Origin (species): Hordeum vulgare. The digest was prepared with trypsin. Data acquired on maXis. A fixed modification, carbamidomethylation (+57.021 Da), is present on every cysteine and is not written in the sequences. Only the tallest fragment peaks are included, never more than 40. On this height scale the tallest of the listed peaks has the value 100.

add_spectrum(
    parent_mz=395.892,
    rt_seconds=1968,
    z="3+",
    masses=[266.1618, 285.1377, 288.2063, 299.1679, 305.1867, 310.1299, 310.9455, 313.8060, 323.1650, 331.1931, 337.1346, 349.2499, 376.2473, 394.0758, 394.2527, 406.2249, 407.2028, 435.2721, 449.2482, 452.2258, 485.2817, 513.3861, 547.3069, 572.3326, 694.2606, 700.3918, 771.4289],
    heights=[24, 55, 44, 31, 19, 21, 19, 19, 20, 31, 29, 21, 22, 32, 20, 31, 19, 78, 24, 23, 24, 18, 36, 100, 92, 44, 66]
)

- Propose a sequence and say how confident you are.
  1. AFVPAQHFIR (0.99)

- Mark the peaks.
  288.2063	y2
435.2721	y3
572.3326	y4
700.3918	y5
771.4289	y6